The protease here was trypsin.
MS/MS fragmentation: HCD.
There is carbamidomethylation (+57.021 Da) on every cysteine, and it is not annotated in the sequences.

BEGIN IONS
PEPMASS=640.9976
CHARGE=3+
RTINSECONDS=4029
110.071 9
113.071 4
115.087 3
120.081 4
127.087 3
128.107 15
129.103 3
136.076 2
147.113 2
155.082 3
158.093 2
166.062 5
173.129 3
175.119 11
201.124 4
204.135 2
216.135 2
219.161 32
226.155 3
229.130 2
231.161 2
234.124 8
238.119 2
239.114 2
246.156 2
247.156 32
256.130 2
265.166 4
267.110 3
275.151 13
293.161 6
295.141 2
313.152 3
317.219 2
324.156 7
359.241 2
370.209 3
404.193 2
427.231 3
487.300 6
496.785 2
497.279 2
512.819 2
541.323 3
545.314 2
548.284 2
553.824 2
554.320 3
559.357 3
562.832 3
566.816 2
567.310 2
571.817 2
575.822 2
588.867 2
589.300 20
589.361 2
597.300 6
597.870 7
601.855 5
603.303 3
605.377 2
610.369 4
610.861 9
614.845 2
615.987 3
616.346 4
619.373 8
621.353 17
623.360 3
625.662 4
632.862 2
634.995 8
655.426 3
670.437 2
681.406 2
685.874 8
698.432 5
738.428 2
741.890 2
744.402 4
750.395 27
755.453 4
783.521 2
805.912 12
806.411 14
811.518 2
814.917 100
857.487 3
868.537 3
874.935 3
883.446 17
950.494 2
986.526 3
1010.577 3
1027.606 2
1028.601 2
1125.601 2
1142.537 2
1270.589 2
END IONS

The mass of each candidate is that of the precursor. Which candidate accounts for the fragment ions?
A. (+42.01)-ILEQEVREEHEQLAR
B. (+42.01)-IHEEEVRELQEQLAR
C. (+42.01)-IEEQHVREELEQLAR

B
Ion matches (b and y): 6 for A, 16 for B and 6 for C.

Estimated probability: 99%
Matched peaks:
  175.119 y1
  246.156 y2
  359.241 y3
  487.300 y4
  616.346 y5
  744.402 y6
  857.487 y7
  986.526 y8
  571.817 y9++
  621.353 y10++
  685.874 y11++
  750.395 y12++
  814.917 y13++
  883.446 y14++
  293.161 b2
  589.300 b9++
  158.093 y1-NH3
  229.130 y2-NH3
  1125.601 y9-NH3
  741.890 y12-NH3++
  805.912 y13-H2O++
  806.411 y13-NH3++
  874.935 y14-NH3++
  275.151 b2-H2O
  404.193 b3-H2O
  128.107 a1
  265.166 a2
  634.995 precursor-H2O+++
  239.114 internal HE-CO
  267.110 internal HE
  110.071 imm(H)